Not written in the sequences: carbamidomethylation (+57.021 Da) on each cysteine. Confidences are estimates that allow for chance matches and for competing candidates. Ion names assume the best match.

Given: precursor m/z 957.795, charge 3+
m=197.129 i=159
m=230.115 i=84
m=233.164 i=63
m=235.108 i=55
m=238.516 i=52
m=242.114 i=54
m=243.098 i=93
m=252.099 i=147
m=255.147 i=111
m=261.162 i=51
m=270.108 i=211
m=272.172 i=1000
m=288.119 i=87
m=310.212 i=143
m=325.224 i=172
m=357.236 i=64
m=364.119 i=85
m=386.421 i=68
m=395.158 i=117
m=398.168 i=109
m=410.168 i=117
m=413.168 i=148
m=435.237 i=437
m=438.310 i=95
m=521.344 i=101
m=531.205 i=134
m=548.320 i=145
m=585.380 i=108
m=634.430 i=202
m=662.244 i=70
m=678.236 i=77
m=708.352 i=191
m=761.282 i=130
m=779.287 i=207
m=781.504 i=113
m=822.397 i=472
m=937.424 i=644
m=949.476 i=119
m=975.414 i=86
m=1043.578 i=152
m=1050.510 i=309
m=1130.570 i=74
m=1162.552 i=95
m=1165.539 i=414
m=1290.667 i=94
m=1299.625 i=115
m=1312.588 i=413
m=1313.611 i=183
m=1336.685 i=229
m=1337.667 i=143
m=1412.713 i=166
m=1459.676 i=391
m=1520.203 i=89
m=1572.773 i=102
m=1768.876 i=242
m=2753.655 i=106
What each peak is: 272.172 is y2, 435.237 is y3, 548.320 is y4, 708.352 is y5, 822.397 is y6, 937.424 is y7, 1050.510 is y8, 1165.539 is y9, 1312.588 is y10, 1459.676 is y11, 1572.773 is y12, 1768.876 is y14, 288.119 is b3, 531.205 is b5, 678.236 is b6, 779.287 is b7, 975.414 is b9, 1299.625 is b12, 1412.713 is b13, 1162.552 is b20++, 255.147 is y2-NH3, 270.108 is b3-H2O, 398.168 is b4-H2O, 761.282 is b7-H2O, 197.129 is int. PV, 230.115 is int. TQ, 233.164 is int. LF-CO, 261.162 is int. LF, 310.212 is int. PVL, 325.224 is int. PVK, 364.119 is int. DM[+15.9949]T, 438.310 is int. KPVL, 521.344 is int. PVKPV, 634.430 is int. PVKPVL
First choice: [+42.0106]-GSTQDM[+15.9949]TPVKPVLFFDIDNCLYPR, confident, 99%
PTMs: acetylation on the N-terminus and oxidation on M6
Bond coverage: 17 of 23
Measured neutral mass: 2870.363 Da
Order taken from the database: G1-T3, Q4-D5, P8-V9, P11-V12, P23-R24

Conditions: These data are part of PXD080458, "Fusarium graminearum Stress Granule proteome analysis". Organism of origin: Fusarium graminearum. Sample details: extract: stress granule-enriched fraction. Proteolysis: trypsin. Spectra were acquired on Q Exactive.